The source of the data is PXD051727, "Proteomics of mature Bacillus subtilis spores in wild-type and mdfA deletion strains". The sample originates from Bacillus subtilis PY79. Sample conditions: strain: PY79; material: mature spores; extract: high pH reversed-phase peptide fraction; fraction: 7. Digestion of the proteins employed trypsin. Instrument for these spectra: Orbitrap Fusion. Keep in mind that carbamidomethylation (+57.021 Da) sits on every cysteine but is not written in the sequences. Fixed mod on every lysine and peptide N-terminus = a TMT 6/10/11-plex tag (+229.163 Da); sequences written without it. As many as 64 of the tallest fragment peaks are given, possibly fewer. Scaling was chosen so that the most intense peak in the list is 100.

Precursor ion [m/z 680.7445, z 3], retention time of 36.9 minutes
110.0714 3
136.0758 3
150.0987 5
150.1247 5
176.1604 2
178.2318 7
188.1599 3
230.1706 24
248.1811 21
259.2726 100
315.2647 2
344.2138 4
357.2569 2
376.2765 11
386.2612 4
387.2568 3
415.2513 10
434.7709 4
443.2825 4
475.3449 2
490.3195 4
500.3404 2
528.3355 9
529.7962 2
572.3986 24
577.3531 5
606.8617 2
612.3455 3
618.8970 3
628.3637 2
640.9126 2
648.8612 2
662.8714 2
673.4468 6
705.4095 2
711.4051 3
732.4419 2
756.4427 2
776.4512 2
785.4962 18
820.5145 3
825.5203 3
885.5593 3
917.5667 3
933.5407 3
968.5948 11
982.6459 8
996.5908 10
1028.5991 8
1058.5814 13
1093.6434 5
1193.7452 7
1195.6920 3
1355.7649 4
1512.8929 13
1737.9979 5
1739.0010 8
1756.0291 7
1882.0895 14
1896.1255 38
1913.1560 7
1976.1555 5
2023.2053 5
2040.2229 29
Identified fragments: 376.28 y1; 490.32 y3; 577.35 y4; 705.41 y5; 776.45 y6; 1058.58 y9; 529.80 y9(2+); 1512.89 y11; 344.21 b1; 415.25 b2; 528.34 b3; 982.65 b5; 1193.75 b7; 732.44 b10(2+); 387.26 a2; 500.34 a3; 2040.22 precursor; 230.17 whole tag
Rank 1: NALPKPNAAQSGGK, 99%
Modified residues: only the fixed ones
Chemical formula: C81[13C]12H157N22[15N]3O25
Calculated monoisotopic mass: 2039.2096 Da
Precursor error: +1.0 ppm
Share of listed intensity explained: 28%
Bonds covered: 10 of 13
Source protein: Surfactin synthase subunit 2 (srfAB, Q04747)
Protein's organism: Bacillus subtilis
Residues the ladder does not order: P4-K5, P6-N7